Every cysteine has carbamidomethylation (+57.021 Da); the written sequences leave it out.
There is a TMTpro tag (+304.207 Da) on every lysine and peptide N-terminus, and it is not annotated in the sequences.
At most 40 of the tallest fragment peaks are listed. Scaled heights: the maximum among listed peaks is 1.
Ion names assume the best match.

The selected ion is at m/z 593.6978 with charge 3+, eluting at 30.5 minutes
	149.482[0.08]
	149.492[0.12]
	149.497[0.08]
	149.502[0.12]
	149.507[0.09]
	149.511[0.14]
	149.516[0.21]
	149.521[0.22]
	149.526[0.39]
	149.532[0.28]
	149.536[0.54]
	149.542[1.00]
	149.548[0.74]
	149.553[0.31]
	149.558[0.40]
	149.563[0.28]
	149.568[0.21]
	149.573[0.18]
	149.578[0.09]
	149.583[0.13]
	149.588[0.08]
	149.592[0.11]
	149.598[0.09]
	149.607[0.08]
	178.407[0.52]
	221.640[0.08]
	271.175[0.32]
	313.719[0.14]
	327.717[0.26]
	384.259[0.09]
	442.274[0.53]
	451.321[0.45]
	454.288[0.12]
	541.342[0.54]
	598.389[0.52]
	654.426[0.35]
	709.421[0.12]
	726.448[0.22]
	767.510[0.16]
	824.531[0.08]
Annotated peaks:
m/z 451.321: y1 +K
m/z 598.389: y2 +F
m/z 726.448: y3 +Q
m/z 442.274: b1 +H
m/z 221.640: b1^2
m/z 541.342: b2 +V
m/z 271.175: b2^2
m/z 654.426: b3 +I
m/z 327.717: b3^2
m/z 767.510: b4 +L
m/z 384.259: b4^2
m/z 824.531: b5 +G
m/z 709.421: y3-17
m/z 454.288: b6-18^2
Peptide call: HVILGTQQFK
Conf.: high, 99%
Formula: C70[13C]14H137N17[15N]4O20 | Calculated mass: 1778.0700 Da | Precursor error: +0.9 ppm | Share of listed intensity explained: 37% | Bond coverage: 8 of 9 | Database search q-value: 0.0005 | Protein's organism: Homo sapiens | Measured neutral mass: 1778.072 Da | Order not shown by the fragments: T6-Q7

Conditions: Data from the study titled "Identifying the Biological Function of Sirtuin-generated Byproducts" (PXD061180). The sample comes from Homo sapiens. Recorded for this sample: strain: HCT116; material: cell lysate; extract: soluble fraction after 48-58 °C heat gradient; multiplexed treatments: water control, O-acetyl-ADP-ribose, ADP-ribose, nicotinamide, NAD, AMP (1 mM each). Digest: trypsin. Acquired on Orbitrap Fusion Lumos with HCD.